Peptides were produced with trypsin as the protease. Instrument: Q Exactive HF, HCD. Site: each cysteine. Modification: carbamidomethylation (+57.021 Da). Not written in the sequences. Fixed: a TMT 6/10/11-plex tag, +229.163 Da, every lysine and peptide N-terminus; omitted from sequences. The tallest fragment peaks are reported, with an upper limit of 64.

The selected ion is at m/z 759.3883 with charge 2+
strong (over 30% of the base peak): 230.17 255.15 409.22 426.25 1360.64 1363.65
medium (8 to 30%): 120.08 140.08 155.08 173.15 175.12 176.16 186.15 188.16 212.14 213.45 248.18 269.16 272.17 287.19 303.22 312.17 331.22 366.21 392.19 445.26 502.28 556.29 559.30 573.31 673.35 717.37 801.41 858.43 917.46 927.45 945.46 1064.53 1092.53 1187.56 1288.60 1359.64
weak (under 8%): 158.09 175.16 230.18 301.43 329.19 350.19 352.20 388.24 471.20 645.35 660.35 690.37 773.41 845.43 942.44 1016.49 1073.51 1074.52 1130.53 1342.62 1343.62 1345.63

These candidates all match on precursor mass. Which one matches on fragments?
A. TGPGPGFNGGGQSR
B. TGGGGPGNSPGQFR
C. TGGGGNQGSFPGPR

Answer C: TGGGGNQGSFPGPR. Looking at matched b and y ions, we get 5 for A, 10 for B and 22 for C.

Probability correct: 99%
Peak labels:
175.12	y1
272.17	y2
329.19	y3
426.25	y4
573.31	y5
660.35	y6
717.37	y7
845.43	y8
1016.49	y10
1073.51	y11
1130.53	y12
1187.56	y13
331.22	b1
388.24	b2
445.26	b3
502.28	b4
559.30	b5
673.35	b6
801.41	b7
858.43	b8
945.46	b9
1092.53	b10
158.09	y1-NH3
255.15	y2-NH3
312.17	y3-NH3
409.22	y4-NH3
556.29	y5-NH3
942.44	y9-NH3
927.45	b9-H2O
1074.52	b10-H2O
303.22	a1
645.35	a6
773.41	a7
917.46	a9
1064.53	a10
155.08	int PG
120.08	immonium F
230.17	intact tag